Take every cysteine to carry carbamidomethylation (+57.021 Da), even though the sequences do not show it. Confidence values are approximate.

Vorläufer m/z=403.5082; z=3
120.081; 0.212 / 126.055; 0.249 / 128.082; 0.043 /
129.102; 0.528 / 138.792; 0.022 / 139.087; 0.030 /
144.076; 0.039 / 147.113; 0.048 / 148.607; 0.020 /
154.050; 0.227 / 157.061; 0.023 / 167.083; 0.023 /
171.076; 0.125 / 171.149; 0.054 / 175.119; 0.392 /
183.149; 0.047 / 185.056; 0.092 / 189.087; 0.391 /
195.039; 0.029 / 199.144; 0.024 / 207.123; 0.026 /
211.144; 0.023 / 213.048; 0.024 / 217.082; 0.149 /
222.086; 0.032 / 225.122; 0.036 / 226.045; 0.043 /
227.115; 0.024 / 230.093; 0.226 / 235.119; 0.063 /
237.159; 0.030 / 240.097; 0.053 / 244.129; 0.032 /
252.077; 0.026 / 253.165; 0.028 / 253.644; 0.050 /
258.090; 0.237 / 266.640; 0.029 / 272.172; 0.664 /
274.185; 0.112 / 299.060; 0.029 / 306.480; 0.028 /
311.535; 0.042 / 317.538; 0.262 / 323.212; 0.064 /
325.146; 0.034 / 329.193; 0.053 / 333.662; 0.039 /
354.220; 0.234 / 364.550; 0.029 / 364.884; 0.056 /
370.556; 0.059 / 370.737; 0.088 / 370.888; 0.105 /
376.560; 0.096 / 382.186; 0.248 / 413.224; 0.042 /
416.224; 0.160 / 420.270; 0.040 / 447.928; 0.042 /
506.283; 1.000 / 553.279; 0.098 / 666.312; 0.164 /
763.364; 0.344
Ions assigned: y1 175.12, y2 272.17, y4 506.28, y4²⁺ 253.64, y5 666.31, y5²⁺ 333.66, y6 763.36, y6²⁺ 382.19, b2 217.08, y5-NH3²⁺ 325.15, a2 189.09, internal-PH-CO 207.12, internal-PC-CO 230.09, internal-PH 235.12, internal-PC 258.09
Matches:
1. SEDNPCPHPR, probability 0.99
PTMs: only the fixed ones; Molecular formula: C48H73N17O18S; Theoretical neutral mass: 1207.5040 Da; Precursor error: -1.0 ppm; Bonds covered: 6 of 9; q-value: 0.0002; From protein: Neutrophil elastase (ELANE, P08246); Residues: 249-258; Species: Homo sapiens; Precursor neutral mass: 1207.503 Da; Order not shown by the fragments: S1-E2, D3-N4, P7-H8

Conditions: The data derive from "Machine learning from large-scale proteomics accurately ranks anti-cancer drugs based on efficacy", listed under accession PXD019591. Sample from Homo sapiens. Experimental condition: material: cancer cell line. The proteins underwent trypsin digestion. The mass spectrometer was Q Exactive Plus.